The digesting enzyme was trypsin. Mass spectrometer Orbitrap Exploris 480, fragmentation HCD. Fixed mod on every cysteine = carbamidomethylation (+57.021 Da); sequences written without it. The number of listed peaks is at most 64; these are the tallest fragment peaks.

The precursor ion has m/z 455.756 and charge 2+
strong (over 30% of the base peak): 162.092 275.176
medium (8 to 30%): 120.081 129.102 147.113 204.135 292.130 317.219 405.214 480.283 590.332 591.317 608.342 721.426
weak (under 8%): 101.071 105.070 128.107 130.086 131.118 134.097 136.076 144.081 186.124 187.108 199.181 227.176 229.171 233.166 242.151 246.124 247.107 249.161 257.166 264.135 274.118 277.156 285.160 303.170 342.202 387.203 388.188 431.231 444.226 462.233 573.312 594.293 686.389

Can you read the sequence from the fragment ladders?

Precursor neutral mass is 909.497 Da (m/z 455.756, charge state 2+).

Starting from water plus a proton (19.018), the y series reads from the C-terminus:
y1 147.113: +128.095 = K
y2 204.135: +57.022 = G
y3 317.219: +113.084 = L/I
y4 480.283: +163.064 = Y
y5 608.342: +128.059 = Q
y6 721.426: +113.084 = L/I
The last y ion falls 189.08 short of MH+, which corresponds to F with the terminal +42.01

b fragments, read from the N-terminus, starting with one proton (1.007):
b? 303.170: +302.163 = unidentified residues
b? 431.231: +128.061 = Q
b? 594.293: +163.062 = Y
Gap from the last b ion to MH+ - H2O: 298.20 = unidentified residues

The peptide matched here is (+42.01)-FIQYLGK; its mass is calculated as 909.496 Da. Caveat: nothing in these steps tells L from I.

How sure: 85%
Peak assignments:
  101.071 immonium Q
  120.081 immonium F
  129.102 y1-H2O
  130.086 y1-NH3
  136.076 immonium Y
  147.113 y1
  162.092 a1
  186.124 y2-H2O
  187.108 y2-NH3
  204.135 y2
  242.151 int. IQ
  249.161 int. YL-CO
  264.135 int. QY-CO
  275.176 a2
  277.156 int. YL
  285.160 b2-H2O
  292.130 int. QY
  303.170 b2
  317.219 y3
  405.214 int. IQY
  431.231 b3
  462.233 int. QYLG
  480.283 y4
  591.317 y5-NH3
  594.293 b4
  608.342 y5
  721.426 y6